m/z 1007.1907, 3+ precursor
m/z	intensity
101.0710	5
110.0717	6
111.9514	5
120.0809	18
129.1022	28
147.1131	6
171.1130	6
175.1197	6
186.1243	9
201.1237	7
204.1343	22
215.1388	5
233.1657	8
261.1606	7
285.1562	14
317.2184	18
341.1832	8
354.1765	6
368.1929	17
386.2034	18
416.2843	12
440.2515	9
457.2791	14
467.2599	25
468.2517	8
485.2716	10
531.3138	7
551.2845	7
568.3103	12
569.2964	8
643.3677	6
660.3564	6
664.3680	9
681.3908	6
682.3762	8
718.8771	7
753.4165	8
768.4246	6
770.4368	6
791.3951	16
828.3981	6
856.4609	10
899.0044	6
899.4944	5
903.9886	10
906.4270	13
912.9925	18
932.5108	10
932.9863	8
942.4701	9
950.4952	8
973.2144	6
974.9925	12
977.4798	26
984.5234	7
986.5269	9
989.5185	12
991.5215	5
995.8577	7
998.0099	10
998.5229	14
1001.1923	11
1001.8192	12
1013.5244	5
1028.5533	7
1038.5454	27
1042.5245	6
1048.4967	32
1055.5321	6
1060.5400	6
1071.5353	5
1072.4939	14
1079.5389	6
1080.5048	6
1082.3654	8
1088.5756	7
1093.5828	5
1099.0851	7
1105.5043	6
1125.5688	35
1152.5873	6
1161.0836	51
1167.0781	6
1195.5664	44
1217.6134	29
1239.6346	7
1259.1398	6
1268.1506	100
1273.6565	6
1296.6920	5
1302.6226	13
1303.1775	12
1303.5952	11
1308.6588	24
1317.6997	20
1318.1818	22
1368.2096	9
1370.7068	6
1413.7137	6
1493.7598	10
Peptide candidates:
- LGNTVTIAC(pam)PDKELGKLFAADMEDVLGK [strong, 90%]
Modifications: propionamide on C9 | Chemical formula: C132H219N33O43S2 | Calculated mass: 3018.5406 Da | Precursor mass error: +3.2 ppm | Matched intensity: 71% | Cleavages seen: 24 of 27 | Protein match: Beta-hexosaminidase Amuc_2136 (Amuc_2136, B2UPR7) | Residues whose order the peaks leave open: L1-G2, P10-D11, K12-E13
Annotation:
120.0809: F immonium
129.1022: y(1)-H2O
147.1131: y(1)
171.1130: b(2)
186.1243: y(2)-H2O
201.1237: internal TV
204.1343: y(2)
215.1388: internal TI
233.1657: internal LF-CO
261.1606: internal LF
285.1562: b(3)
317.2184: y(3)
341.1832: internal PDK
368.1929: b(4)-H2O
386.2034: b(4)
416.2843: y(4)
457.2791: a(5)
467.2599: b(5)-H2O
468.2517: b(5)-NH3
485.2716: b(5)
531.3138: y(5)
568.3103: b(6)-H2O
569.2964: b(6)-NH3
660.3564: y(6)
681.3908: b(7)-H2O
682.3762: b(7)-NH3
718.8771: y(13)++
753.4165: b(8)-NH3
770.4368: b(8)
791.3951: y(7)
856.4609: b(16)++
903.9886: b(17)-H2O++
906.4270: y(8)
912.9925: b(17)++
932.5108: y(17)++
977.4798: y(9)
986.5269: b(18)++
1001.1923: p-H2O+++
1013.5244: b(19)-NH3++
1038.5454: y(19)++
1048.4967: y(10)
1125.5688: y(20)++
1152.5873: y(21)-NH3++
1161.0836: y(21)++
1195.5664: y(11)
1217.6134: y(22)++
1259.1398: y(23)-H2O++
1268.1506: y(23)++
1302.6226: b(24)++
1308.6588: y(12)
1317.6997: y(24)++
1368.2096: y(25)++
1413.7137: b(13)
1493.7598: y(14)

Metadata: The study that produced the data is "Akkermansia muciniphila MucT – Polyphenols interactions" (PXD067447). The sample analysed here came from Akkermansia muciniphila ATCC BAA-835. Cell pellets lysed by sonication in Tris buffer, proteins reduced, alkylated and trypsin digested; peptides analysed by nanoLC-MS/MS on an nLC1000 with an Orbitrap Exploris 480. Conditions of this sample: strain: MucT (ATCC BAA-835); material: cells; medium: basal medium; treatment: vehicle control; time: 12 h. Digestion was done with trypsin. Mass spectrometer: Orbitrap Exploris 480. Fragmentation method: HCD.